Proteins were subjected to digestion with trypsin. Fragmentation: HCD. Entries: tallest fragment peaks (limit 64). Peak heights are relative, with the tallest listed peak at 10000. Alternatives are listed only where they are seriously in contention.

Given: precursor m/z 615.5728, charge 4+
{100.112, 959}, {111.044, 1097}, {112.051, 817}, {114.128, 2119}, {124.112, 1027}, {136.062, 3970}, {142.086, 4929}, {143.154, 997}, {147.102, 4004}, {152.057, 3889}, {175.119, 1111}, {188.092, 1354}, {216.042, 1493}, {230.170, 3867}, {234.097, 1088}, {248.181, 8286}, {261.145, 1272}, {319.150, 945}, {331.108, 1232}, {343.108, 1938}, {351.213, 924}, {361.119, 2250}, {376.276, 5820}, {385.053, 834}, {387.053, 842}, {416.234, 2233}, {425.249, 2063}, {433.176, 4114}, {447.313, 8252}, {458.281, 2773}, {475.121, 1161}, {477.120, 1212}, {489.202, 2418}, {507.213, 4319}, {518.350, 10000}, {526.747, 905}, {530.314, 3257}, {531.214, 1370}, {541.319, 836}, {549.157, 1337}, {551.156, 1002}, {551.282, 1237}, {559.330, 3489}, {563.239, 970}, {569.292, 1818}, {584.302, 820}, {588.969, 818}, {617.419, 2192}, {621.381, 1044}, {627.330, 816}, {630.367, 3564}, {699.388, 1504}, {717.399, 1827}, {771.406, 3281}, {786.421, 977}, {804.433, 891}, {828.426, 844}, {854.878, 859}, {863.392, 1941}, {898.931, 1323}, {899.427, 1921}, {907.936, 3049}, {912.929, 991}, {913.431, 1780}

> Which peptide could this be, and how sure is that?
[+229.1629]-LDTASSNGY[+79.9663]QRPGSVVAAK[+229.1629], probability 95%

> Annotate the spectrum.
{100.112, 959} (none), {111.044, 1097} (none), {112.051, 817} (none), {114.128, 2119} (none), {124.112, 1027} (none), {136.062, 3970} (none), {142.086, 4929} (none), {143.154, 997} (none), {147.102, 4004} (none), {152.057, 3889} (none), {175.119, 1111} (none), {188.092, 1354} (none), {216.042, 1493} (imm. Y(ph)), {230.170, 3867} (tag ion), {234.097, 1088} (none), {248.181, 8286} (none), {261.145, 1272} (none), {319.150, 945} (none), {331.108, 1232} (none), {343.108, 1938} (none), {351.213, 924} (none), {361.119, 2250} (none), {376.276, 5820} (y1), {385.053, 834} (none), {387.053, 842} (none), {416.234, 2233} (none), {425.249, 2063} (none), {433.176, 4114} (none), {447.313, 8252} (y2), {458.281, 2773} (b2), {475.121, 1161} (none), {477.120, 1212} (none), {489.202, 2418} (none), {507.213, 4319} (none), {518.350, 10000} (y3), {526.747, 905} (none), {530.314, 3257} (none), {531.214, 1370} (none), {541.319, 836} (b3-H2O), {549.157, 1337} (none), {551.156, 1002} (none), {551.282, 1237} (none), {559.330, 3489} (b3), {563.239, 970} (none), {569.292, 1818} (none), {584.302, 820} (none), {588.969, 818} (none), {617.419, 2192} (y4), {621.381, 1044} (y10 2+), {627.330, 816} (none), {630.367, 3564} (b4), {699.388, 1504} (b5-H2O), {717.399, 1827} (b5), {771.406, 3281} (y12 2+), {786.421, 977} (b6-H2O), {804.433, 891} (b6), {828.426, 844} (y13 2+), {854.878, 859} (none), {863.392, 1941} (b14-H2O 2+), {898.931, 1323} (none), {899.427, 1921} (none), {907.936, 3049} (none), {912.929, 991} (b15-H2O 2+), {913.431, 1780} (b15-H2O 2+ isotope)

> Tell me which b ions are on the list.
b2, b3, b4, b5 and b6.